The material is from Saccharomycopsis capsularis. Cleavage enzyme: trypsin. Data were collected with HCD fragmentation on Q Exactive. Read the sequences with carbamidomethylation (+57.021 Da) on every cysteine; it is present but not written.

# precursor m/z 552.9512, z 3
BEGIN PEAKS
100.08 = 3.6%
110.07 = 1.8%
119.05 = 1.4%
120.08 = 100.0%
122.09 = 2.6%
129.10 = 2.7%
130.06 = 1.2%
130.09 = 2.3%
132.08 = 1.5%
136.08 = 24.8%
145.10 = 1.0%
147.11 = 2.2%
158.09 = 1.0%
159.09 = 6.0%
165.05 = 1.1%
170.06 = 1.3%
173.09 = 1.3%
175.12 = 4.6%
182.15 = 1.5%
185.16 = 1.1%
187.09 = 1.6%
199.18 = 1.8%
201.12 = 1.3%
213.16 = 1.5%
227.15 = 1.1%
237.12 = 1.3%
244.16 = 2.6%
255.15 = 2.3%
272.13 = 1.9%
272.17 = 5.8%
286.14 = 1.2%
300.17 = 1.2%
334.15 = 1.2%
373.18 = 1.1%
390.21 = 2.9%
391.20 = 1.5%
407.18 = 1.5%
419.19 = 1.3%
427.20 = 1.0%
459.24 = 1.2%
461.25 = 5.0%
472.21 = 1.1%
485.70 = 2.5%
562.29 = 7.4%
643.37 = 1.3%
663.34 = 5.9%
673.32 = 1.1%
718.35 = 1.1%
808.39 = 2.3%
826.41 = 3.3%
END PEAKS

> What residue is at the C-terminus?
Arginine (R).

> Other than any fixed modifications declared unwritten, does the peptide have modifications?
No reportable modification.

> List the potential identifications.
WIGDVFLYTTATNR 99%

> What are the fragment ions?
175.12 → y(1)+
390.21 → y(3)+
461.25 → y(4)+
562.29 → y(5)+
663.34 → y(6)+
826.41 → y(7)+
300.17 → b(2)+
718.35 → b(6)+
158.09 → y(1)-NH3+
373.18 → y(3)-NH3+
808.39 → y(7)-H2O+
272.17 → a(2)+
145.10 → internal-TA-CO
173.09 → internal-TA
272.13 → internal-GDV
286.14 → internal-IGD
419.19 → internal-GDVF
120.08 → immonium F
136.08 → immonium Y
159.09 → immonium W